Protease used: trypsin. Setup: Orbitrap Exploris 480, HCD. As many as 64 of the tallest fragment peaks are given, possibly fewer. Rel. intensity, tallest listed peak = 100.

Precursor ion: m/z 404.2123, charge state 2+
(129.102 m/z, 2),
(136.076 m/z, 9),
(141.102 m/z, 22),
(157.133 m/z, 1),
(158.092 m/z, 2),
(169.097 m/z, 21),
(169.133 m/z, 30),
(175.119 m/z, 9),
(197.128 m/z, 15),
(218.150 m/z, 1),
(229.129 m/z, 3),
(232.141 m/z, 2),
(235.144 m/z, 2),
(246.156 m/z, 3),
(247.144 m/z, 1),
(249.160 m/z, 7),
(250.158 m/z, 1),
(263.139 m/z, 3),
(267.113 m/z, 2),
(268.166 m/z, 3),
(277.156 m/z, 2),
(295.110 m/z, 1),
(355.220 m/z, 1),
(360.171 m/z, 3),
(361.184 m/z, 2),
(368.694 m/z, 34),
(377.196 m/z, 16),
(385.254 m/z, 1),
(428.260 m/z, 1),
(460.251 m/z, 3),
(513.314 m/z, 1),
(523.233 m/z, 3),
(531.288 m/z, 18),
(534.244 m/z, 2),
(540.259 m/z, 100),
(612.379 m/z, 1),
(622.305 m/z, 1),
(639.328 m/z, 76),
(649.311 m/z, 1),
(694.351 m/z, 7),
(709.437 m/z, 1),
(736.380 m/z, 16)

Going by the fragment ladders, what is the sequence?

The 2+ precursor at m/z 404.2123 corresponds to a neutral mass of 806.410 Da.

y ions: C-terminus first, starting mass water plus a proton (19.018):
y1 175.119: +156.101 = R
y2 246.156: +71.037 = A
y3 377.196: +131.040 = M
y4 540.259: +163.063 = Y
y5 639.328: +99.069 = V
y6 736.380: +97.052 = P
Difference between MH+ and the last y ion: 71.04 = A

Stepping through the b ions from the N-terminus, beginning from a proton (1.007):
b2 169.097: +168.090 = a gap that could be A + P
b3 268.166: +99.069 = V

APVYMAR, calculated mass 806.411 Da, is the peptide that was matched.

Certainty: firm, 99%
Ions assigned: Y immonium 136.076; a2 141.102; y1-NH3 158.092; b2 169.097; int PV-CO 169.133; y1 175.119; int PV 197.128; y2-NH3 229.129; int VY-CO 235.144; y2 246.156; b3-H2O 250.158; int VY 263.139; b3 268.166; int YM 295.110; y3-NH3 360.171; y6²⁺ 368.694; y3 377.196; y4-NH3 523.233; y4 540.259; y5-NH3 622.305; y5 639.328; y6 736.380